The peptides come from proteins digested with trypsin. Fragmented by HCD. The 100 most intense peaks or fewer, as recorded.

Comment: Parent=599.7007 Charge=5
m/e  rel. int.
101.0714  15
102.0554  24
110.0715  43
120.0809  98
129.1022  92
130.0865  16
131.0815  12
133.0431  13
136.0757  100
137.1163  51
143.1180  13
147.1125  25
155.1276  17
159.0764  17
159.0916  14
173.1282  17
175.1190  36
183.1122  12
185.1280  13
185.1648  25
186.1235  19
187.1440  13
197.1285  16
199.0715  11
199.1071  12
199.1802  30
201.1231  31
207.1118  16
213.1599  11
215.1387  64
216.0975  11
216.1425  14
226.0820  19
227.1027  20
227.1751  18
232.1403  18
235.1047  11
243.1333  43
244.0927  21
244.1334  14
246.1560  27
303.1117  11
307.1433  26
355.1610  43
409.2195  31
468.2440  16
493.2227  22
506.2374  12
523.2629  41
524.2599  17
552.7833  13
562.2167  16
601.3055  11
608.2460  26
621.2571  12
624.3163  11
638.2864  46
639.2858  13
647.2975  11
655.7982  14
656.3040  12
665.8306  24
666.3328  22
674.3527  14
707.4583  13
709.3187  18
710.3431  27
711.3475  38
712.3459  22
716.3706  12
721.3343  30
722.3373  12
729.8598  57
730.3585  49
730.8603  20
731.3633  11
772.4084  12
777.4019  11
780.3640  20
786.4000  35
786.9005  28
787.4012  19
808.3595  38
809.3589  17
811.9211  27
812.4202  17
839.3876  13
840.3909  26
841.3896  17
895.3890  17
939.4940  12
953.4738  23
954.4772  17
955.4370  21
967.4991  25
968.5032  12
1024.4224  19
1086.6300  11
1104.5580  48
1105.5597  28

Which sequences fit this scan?
TGTYRQLFHPEQLITGKEDAAN[Deamidated]NYAR
Confidence in the match: 98%

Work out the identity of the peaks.
101.07 = imm. Q; 102.06 = imm. E; 110.07 = imm. H; 120.08 = imm. F; 131.08 = a2; 136.08 = imm. Y; 159.08 = b2; 175.12 = y1; 246.16 = y2; 355.16 = int PEQ; 409.22 = y3; 468.24 = int PEQL; 506.24 = y4-17; 523.26 = y4; 552.78 = b9(2+); 601.31 = b10(2+); 621.26 = y5-17; 638.29 = y5; 639.29 = y5 iso1; 655.80 = y12(2+); 656.30 = y12(2+) iso1; 665.83 = b11(2+); 666.33 = b11(2+) iso1; 729.86 = b12(2+); 730.36 = b12(2+) iso1; 730.86 = b12(2+) iso2; 731.36 = b12(2+) iso3; 777.40 = b13-18(2+); 780.36 = y7; 786.40 = b13(2+); 786.90 = b13(2+) iso1; 787.40 = b13(2+) iso2; 895.39 = y8; 967.50 = b8; 968.50 = b8 iso1; 1104.56 = b9; 1105.56 = b9 iso1

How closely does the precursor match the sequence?
Error +1.3 ppm vs. calculated m/z 599.6999.

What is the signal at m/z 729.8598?
That peak, m/z 729.8598, is b12(2+): the first 12 residues (TGTYRQLFHPEQ), charge 2+.

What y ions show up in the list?
y1, y2, y3, y4, y5, y7, y8 and y12.